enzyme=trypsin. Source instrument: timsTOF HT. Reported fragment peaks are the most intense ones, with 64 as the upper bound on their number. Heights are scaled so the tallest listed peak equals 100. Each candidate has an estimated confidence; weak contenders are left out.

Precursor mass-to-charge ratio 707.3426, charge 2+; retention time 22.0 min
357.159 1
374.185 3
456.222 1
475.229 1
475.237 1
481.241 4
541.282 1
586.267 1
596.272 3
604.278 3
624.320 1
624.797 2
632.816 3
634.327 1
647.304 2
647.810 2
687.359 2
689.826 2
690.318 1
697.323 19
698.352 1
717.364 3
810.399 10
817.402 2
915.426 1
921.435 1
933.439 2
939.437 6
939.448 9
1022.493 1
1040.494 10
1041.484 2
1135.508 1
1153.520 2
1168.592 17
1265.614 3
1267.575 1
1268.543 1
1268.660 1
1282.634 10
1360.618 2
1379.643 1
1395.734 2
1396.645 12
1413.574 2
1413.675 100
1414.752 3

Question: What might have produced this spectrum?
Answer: MNKTELTDGYNK
How sure: secure

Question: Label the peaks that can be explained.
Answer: b3-NH3 (357.159), b3 (374.185), b4 (475.237), y4 (481.241), b5-H2O (586.267), y5 (596.272), b5 (604.278), y11-H2O 2+ (632.816), y6 (697.323), b6 (717.364), y7 (810.399), b8-H2O (915.426), y8-H2O (921.435), b8 (933.439), y8 (939.437), y9-H2O (1022.493), y9 (1040.494), b10-H2O (1135.508), b10 (1153.520), y10 (1168.592), y11-NH3 (1265.614), b11 (1267.575), y11 (1282.634), prec (1413.675)